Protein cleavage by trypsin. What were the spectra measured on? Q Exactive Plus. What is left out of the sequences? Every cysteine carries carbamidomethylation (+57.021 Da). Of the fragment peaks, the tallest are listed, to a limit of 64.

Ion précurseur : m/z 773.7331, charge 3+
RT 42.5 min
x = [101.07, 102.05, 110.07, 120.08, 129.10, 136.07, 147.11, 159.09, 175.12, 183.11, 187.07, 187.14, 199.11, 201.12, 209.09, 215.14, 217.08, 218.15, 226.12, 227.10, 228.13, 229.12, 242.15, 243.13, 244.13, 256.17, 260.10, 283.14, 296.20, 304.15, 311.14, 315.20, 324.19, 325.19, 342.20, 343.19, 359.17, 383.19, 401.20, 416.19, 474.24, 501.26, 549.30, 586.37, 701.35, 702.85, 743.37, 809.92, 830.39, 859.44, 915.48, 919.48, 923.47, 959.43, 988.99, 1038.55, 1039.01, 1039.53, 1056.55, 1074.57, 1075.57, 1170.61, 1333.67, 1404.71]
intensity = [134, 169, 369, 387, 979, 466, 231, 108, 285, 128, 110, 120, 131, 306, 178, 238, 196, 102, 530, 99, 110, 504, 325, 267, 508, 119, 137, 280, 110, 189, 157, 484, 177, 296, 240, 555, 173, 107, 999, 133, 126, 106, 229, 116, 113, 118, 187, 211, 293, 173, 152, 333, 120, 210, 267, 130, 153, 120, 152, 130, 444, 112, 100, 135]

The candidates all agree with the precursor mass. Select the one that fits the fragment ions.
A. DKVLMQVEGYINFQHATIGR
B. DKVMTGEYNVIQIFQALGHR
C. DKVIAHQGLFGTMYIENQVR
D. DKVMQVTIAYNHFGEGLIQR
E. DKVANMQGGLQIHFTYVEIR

DKVMQVTIAYNHFGEGLIQR, listed as D. The b and y ions that match come to 5 for A, 7 for B, 5 for C, 16 for D and 5 for E.

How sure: 99%
Ions assigned:
101.07: immonium Q
102.05: immonium E
110.07: immonium H
120.08: immonium F
136.07: immonium Y
175.12: y1+
183.11: int. VT-H2O
187.07: int. GE
187.14: int. TI-CO
201.12: int. VT
215.14: int. TI
226.12: b2-H2O+
227.10: b2-NH3+
228.13: int. QV
242.15: int. IQ
244.13: b2+
260.10: int. MQ
315.20: a3+
325.19: b3-H2O+
343.19: b3+
359.17: int. VMQ
474.24: b4+
586.37: y5+
701.35: b6+
702.85: y12++
809.92: y14++
859.44: y15++
915.48: b8+
919.48: y8+
923.47: y16++
988.99: y17++
1038.55: y18++
1039.53: y9-NH3+
1056.55: y9+
1170.61: y10+
1333.67: y11+
1404.71: y12+
Further peaks fit a co-eluting peptide: MGINPIMM(ox)SAGELESGNAGEPAK (3+), giving y1+ 147.11, y2+ 218.15, b4+ 416.19, y5+ 501.26, y9+ 830.39, y10+ 959.43